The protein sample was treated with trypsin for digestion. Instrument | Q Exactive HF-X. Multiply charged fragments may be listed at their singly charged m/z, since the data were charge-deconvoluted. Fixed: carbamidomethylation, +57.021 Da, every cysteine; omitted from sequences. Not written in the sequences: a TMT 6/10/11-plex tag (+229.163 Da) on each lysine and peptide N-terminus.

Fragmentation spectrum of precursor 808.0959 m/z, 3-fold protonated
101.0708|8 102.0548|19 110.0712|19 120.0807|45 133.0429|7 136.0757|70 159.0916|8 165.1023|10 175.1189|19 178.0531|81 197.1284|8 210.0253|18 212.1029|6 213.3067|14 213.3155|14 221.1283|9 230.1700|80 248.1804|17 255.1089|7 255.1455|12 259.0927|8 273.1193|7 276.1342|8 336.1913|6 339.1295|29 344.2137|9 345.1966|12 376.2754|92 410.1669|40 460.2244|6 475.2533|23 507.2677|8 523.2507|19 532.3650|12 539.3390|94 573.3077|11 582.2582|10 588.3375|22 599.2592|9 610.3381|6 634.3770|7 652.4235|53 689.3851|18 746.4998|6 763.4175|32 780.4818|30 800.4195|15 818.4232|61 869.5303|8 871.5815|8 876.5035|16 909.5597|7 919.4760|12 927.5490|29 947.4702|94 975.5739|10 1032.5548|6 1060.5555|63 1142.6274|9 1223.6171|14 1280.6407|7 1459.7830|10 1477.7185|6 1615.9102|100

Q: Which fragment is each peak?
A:
imm. Q: 101.0708
imm. E: 102.0548
imm. F: 120.0807
imm. Y: 136.0757
whole tag: 230.1700
int. GNT-H2O: 255.1089
int. EE: 259.0927
int. GNT: 273.1193
int. FQ: 276.1342
b1: 344.2137
y1: 376.2754
b2: 475.2533
y2: 539.3390
b3: 588.3375
y3: 652.4235
b4: 689.3851
y4: 780.4818
b5-H2O: 800.4195
b5: 818.4232
a6: 919.4760
y5: 927.5490
b6: 947.4702
a7: 1032.5548
b7: 1060.5555
b8: 1223.6171
b9: 1280.6407
b11-H2O: 1477.7185

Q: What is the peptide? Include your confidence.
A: NMLTEELYGNTFQLYK
Confidence in the match: secure, 99%